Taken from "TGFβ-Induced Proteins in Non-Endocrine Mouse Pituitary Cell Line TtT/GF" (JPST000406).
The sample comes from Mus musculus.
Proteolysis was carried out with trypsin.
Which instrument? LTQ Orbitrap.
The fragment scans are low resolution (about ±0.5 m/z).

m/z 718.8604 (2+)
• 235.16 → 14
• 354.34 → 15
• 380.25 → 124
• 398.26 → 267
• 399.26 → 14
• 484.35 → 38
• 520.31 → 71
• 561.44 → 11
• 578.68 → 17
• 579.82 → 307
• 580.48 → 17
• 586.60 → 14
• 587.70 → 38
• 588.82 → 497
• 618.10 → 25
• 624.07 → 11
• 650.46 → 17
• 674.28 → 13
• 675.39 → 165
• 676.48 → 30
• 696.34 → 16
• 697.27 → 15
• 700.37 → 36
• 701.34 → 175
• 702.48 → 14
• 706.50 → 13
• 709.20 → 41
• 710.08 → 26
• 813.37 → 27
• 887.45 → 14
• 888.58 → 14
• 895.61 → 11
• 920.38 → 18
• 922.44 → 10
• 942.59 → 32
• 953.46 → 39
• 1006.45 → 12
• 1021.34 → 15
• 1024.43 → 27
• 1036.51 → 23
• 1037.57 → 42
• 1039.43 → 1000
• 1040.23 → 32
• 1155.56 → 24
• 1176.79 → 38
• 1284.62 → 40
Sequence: FLHPEVTEAMEK[+6.0201]
Reliability: near certain, 99%
Chemical formula: C58[13C]6H99N15O20S
Precursor mass error: -3.5 ppm
Explained intensity: 74%
Bond coverage: 8 of 11
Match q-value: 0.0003
Residues the ladder does not order: F1-L2, V6-E8
Annotation: 1039.43 [y_9]; 588.82 [y_10 2+]; 579.82 [y_10-H2O 2+]; 398.26 [b_3]; 380.25 [b_3-H2O]; 520.31 [y_9 2+]; 1284.62 [b_11]; 953.46 [b_8]; 484.35 [y_4]; 1176.79 [y_10]; 942.59 [y_8]; 1024.43 [b_9]; 813.37 [y_7]; 1155.56 [b_10]; 399.26 [b_3 13C]